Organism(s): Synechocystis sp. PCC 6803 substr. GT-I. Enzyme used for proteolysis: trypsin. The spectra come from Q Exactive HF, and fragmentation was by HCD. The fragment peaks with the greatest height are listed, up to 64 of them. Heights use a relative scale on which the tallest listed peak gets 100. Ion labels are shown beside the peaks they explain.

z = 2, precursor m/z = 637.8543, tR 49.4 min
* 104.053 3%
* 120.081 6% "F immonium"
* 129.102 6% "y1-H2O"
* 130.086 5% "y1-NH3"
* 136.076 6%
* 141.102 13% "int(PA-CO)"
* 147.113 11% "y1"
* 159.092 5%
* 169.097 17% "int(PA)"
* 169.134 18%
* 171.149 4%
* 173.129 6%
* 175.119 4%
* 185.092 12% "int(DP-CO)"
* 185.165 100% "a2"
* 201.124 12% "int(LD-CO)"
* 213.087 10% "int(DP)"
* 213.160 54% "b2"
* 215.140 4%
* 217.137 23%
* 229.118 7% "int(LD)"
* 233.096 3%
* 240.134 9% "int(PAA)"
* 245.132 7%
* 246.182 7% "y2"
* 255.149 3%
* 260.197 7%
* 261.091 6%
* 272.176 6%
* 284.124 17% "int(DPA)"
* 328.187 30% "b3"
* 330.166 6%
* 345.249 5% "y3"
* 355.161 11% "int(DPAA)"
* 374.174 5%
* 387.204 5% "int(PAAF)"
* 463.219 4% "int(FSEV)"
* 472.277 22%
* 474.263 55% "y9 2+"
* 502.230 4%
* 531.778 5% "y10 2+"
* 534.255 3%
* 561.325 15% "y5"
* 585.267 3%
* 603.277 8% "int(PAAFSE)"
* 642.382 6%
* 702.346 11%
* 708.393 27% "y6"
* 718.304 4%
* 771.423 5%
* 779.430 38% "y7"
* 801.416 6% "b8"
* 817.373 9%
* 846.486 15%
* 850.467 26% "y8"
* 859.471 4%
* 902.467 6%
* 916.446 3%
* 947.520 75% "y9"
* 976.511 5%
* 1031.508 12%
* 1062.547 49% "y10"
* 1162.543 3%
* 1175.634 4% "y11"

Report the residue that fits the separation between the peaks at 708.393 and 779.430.
The residue matching the gap of 71.037 is alanine (A), residue mass 71.037.

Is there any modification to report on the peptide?
Negative.

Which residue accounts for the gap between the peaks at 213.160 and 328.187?
Gap: 115.027 | Match: aspartate (D) | Residue mass: 115.027

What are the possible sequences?
VLDPAAFSEVVK, near certain, 99%

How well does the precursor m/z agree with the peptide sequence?
Calculated m/z: 637.8532; error: +1.8 ppm.

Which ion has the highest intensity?
Peak at m/z 185.165, assigned a2: the first 2 residues (VL), charge 1+, minus CO.